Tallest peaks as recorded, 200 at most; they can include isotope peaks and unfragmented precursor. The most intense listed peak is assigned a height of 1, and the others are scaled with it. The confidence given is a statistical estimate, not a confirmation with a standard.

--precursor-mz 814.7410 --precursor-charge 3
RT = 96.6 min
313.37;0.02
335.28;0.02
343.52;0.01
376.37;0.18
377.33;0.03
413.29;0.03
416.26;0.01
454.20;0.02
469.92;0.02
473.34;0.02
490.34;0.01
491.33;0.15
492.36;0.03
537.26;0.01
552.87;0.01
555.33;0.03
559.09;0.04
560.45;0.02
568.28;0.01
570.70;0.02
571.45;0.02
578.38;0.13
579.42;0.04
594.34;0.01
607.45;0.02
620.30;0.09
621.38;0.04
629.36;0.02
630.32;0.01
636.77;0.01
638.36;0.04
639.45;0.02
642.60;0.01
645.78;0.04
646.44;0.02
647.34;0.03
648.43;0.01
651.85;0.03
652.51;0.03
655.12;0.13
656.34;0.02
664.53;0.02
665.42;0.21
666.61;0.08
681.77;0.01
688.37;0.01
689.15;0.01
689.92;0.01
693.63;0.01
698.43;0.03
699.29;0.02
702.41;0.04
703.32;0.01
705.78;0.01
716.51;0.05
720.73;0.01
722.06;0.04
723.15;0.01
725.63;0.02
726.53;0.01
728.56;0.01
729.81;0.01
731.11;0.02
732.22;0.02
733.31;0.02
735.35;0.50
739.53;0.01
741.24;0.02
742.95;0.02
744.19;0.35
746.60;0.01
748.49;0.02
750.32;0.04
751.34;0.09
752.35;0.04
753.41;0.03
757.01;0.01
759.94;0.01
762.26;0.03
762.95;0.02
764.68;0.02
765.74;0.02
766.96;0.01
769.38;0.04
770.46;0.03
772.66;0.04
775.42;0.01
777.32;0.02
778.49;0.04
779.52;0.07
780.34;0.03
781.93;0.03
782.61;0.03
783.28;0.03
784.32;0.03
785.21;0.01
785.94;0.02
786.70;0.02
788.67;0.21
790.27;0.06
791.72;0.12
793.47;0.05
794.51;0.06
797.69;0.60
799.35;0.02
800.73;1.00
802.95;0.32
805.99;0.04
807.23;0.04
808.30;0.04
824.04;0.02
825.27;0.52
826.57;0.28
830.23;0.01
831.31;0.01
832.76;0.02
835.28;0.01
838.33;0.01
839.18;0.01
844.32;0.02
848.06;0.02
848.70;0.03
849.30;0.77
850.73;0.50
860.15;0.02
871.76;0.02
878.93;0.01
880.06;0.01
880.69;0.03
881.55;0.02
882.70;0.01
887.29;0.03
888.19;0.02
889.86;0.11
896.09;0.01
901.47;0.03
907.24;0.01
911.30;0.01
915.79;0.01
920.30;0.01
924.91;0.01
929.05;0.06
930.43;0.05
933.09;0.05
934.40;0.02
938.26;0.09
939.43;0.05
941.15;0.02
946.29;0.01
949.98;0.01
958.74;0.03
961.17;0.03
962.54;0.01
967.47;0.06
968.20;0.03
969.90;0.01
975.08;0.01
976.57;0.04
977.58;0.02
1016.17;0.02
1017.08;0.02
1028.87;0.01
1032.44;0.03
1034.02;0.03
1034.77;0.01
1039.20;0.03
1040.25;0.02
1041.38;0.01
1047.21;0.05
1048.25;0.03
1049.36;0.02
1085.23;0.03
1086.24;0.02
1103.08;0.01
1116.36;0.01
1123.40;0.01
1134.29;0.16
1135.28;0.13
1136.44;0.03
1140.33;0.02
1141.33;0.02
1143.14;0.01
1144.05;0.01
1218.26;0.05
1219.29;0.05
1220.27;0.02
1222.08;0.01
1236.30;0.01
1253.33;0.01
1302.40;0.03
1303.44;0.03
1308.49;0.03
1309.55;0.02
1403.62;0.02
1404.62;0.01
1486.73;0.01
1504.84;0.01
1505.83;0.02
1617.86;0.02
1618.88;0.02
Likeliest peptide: [TMT6plex]-LC[Carbamidomethyl]C[Carbamidomethyl]SVPTSPATTIC[Carbamidomethyl]SSDK[TMT6plex] - firm
Modifications: a TMT 6/10/11-plex tag on the N-terminus, carbamidomethylation on C2, carbamidomethylation on C3, carbamidomethylation on C14 and a TMT 6/10/11-plex tag on K18; Precursor mass error: +0.2 ppm; Explained intensity: 48%; Bond coverage: 10 of 17; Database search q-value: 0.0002; Neutral mass: 2441.201 Da
Identified fragments:
376.37: y1
377.33: y1 M+1
491.33: y2
492.36: y2 M+1
578.38: y3
579.42: y3 M+1
647.34: y4-H2O
648.43: y4-H2O M+1
655.12: y10^2
665.42: y4
666.61: y4 M+1
698.43: y11^2
744.19: b12-H2O^2
750.32: b4
788.67: y13-H2O^2 or y13-NH3^2
797.69: y13^2
800.73: b13-H2O^2
825.27: y5
849.30: b5
889.86: b14^2
938.26: y6
939.43: y6 M+1
1134.29: b8
1135.28: b8 M+1
1308.49: y10
1309.55: y10 M+1

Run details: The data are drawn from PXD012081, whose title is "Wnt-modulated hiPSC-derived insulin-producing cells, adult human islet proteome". Sample organism: Homo sapiens. The sample: run type: fraction series; material: hiPSC-derived pancreatic endocrine cells and adult pancreatic islets (mixed in TMT pool); extract: basic pH reversed-phase peptide fraction. Protease: trypsin. Spectra were recorded on Orbitrap Fusion using CID fragmentation. MS2 resolution: low (0.5 m/z tolerance).